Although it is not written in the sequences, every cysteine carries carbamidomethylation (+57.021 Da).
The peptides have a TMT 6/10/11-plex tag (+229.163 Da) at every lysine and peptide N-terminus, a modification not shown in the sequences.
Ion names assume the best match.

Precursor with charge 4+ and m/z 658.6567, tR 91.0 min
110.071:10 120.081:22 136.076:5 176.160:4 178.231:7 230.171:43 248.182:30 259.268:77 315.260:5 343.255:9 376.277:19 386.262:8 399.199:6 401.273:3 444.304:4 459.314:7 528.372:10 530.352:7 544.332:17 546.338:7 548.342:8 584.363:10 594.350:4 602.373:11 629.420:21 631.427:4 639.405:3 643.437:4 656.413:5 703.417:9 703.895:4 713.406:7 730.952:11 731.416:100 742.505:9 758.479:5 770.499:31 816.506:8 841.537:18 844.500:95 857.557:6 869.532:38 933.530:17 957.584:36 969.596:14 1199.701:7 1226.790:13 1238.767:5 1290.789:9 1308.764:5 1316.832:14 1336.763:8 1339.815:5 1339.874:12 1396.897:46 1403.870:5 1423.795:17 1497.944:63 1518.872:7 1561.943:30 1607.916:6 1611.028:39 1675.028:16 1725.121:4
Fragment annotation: 376.277 y1 +K, 594.350 y3 +AM(ox), 933.530 y6 +PEL, 1290.789 y7 +K, 1403.870 y8 +I, 730.952 y9(2+) +G, 1561.943 y10 +T, 1675.028 y11 +I, 343.255 b1 +L, 444.304 b2 +T, 602.373 b4 +GT, 731.416 b5 +E, 844.500 b6 +L, 957.584 b7 +I, 459.314 y2-CH4SO, 530.352 y3-CH4SO, 643.437 y4-CH4SO, 869.532 y6-CH4SO, 1226.790 y7-CH4SO, 1339.874 y8-CH4SO, 1396.897 y9-CH4SO, 1497.944 y10-CH4SO, 1611.028 y11-CH4SO, 584.363 b4-H2O, 713.406 b5-H2O, 841.537 b12-NH3(2+), 315.260 a1, 703.417 a5, 816.506 a6, 528.372 internal GIK, 629.420 internal TGIK, 230.171 cleaved tag
Proposed peptides: {"LTGTELIITGIKPELAM(ox)K": "99%"}
Formula: C111[13C]12H214N23[15N]3O33S | Calculated monoisotopic mass: 2630.5901 Da | Precursor mass error: +2.9 ppm | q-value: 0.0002 | Precursor neutral mass: 2630.598 Da | Residues the ladder does not order: G3-T4, P13-L15, A16-M17

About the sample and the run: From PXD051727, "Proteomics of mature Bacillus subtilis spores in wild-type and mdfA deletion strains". Origin (species): Bacillus subtilis PY79. Conditions of this sample: strain: PY79; material: mature spores; extract: high pH reversed-phase peptide fraction; fraction: 7. The enzyme used for digestion was trypsin. Recorded on Orbitrap Fusion.